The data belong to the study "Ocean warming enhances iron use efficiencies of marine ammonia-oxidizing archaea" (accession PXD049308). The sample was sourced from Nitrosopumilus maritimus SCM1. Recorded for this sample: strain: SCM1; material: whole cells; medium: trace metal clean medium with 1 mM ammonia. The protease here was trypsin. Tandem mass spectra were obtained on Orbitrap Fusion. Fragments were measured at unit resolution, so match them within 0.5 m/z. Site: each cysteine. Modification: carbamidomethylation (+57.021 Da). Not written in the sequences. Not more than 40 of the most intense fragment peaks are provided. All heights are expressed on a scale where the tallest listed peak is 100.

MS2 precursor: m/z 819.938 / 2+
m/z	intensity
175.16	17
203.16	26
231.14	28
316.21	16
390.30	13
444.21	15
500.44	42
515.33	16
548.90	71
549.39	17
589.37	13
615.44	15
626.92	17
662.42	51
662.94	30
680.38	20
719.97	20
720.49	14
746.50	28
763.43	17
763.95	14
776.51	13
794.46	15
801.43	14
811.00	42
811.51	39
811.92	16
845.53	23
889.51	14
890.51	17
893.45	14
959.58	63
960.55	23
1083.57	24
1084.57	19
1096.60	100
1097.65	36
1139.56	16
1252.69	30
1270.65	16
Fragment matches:
- 175.16: y(1)
- 500.44: y(4)
- 615.44: y(5)
- 746.50: y(6)
- 845.53: y(7)
- 959.58: y(8)
- 1096.60: y(9)
- 548.90: y(9) 2+
- 662.42: y(12) 2+
- 719.97: y(13) 2+
- 763.43: y(14) 2+
- 316.21: b(3)
- 444.21: b(5)
- 680.38: b(7)
- 794.46: b(8)
- 893.45: b(9)
- 1139.56: b(11)
- 589.37: y(10)-H2O 2+
- 776.51: b(8)-H2O
- 515.33: a(6)
- 626.92: y(11) 2+ or b(12) 2+
- 1252.69: y(11) or b(12)
- 811.00: prec-H2O 2+
- 960.55: y(8) isotope
- 1097.65: y(9) isotope
Peptide matches:
- LSDAGVHNVMDLIVR | 0.99
Molecular formula: C70H119N21O22S | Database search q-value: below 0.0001 | Source protein: DNA repair and recombination protein RadA (radA, A9A3M0) | Protein positions: 21-35 | Protein's organism: Nitrosopumilus maritimus | Residues the ladder does not order: A4-G5, L12-V14